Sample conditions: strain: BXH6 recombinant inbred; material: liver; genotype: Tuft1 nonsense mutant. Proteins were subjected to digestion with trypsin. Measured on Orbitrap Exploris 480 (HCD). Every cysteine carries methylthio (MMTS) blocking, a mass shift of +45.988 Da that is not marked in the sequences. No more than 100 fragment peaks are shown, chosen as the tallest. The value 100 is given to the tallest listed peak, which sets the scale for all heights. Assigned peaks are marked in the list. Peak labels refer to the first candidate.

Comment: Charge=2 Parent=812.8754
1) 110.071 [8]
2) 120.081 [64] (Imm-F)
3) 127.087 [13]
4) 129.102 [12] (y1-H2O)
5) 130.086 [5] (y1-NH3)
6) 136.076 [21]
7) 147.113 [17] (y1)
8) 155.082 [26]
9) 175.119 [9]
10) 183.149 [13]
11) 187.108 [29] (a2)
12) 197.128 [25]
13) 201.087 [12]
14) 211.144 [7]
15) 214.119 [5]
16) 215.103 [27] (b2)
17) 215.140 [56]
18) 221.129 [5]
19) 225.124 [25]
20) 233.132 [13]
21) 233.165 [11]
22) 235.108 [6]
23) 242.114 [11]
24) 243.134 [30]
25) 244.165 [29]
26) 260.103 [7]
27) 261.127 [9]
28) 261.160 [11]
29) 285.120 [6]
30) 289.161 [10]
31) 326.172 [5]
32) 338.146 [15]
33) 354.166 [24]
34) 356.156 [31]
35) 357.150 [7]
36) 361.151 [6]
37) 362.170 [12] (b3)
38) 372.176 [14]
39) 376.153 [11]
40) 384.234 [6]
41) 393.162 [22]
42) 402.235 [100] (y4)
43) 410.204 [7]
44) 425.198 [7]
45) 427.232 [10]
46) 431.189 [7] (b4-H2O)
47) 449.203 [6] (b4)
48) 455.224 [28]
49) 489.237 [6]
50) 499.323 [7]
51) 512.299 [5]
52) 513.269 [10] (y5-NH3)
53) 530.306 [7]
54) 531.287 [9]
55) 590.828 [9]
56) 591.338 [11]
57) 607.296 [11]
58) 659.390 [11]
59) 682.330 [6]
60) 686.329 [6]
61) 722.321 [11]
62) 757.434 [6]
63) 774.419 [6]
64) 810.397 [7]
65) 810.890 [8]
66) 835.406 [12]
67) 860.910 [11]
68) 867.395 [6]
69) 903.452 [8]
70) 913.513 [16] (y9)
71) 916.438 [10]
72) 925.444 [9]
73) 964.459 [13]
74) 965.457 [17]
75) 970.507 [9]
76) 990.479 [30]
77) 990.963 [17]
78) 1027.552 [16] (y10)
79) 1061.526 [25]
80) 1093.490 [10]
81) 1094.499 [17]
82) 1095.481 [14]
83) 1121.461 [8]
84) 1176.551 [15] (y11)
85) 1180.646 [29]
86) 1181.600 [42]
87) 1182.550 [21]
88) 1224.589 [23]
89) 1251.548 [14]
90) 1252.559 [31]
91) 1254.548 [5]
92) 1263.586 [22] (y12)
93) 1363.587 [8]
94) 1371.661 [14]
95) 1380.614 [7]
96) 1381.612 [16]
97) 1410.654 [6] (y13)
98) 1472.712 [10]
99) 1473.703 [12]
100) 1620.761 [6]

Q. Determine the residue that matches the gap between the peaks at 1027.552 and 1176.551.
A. The residue mass of cysteine (C) with methylthio (MMTS) blocking is 148.997, which matches the gap of 148.999.

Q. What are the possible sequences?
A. DVFSCNVGNLQPGTK - firm, 99%

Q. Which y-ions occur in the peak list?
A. y1, y4, y9, y10, y11, y12 and y13.

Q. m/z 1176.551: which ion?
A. The ion observed at m/z 1176.551 is y11. It represents the last 11 residues (CNVGNLQPGTK), charge 1+.

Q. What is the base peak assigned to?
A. Ion: y4. m/z: 402.235. Corresponds to the last 4 residues (PGTK), charge 1+.

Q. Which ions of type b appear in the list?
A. b2, b3 and b4.